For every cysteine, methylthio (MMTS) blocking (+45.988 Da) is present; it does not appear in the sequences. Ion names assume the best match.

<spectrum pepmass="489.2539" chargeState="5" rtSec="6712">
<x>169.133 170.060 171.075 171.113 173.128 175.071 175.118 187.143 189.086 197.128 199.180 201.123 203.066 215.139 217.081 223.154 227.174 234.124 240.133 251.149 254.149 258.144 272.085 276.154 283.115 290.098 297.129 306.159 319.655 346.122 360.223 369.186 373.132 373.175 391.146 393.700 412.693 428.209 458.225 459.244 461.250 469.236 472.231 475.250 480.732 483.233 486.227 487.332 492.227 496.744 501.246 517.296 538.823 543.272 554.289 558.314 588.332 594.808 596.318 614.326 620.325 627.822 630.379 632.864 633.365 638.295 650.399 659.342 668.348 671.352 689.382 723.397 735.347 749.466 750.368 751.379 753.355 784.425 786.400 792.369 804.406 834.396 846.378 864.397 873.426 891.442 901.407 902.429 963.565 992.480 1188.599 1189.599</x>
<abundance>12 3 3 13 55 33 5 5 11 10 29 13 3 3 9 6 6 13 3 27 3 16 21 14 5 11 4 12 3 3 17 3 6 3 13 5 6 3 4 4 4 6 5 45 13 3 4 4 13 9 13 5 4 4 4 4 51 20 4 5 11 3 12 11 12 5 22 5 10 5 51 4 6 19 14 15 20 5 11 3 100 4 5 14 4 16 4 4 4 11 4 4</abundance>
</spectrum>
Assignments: [(276.154, "y2"), (492.227, "y4"), (620.325, "y5"), (735.347, "y6"), (864.397, "y7"), (992.480, "y8"), (496.744, "y8++"), (1188.599, "y10"), (594.808, "y10++"), (668.348, "y11++"), (171.113, "b2"), (671.352, "b6"), (784.425, "b7"), (461.250, "b8++"), (554.289, "b9++"), (627.822, "b10++"), (258.144, "y2-H2O"), (846.378, "y7-H2O"), (659.342, "y11-H2O++"), (1189.599, "y10 isotope")]
Top candidate: GILHYSLHWFPVKEDKSEEK, probability 0.99
Mods: none
Elemental formula: C114H168N28O32
Monoisotopic mass: 2441.2379 Da
Error: -2.0 ppm
Intensity explained: 17%
Backbone bonds with an ion: 12 of 19
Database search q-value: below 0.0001
Protein's organism: Saccharomyces cerevisiae
Neutral mass: 2441.233 Da

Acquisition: Source species: Saccharomyces cerevisiae. Conditions of this sample: material: whole cell lysate, affinity pulldown eluate; medium: YPD; time: mid-exponential phase. Proteins were cut into peptides with trypsin. Spectra were acquired on Q Exactive.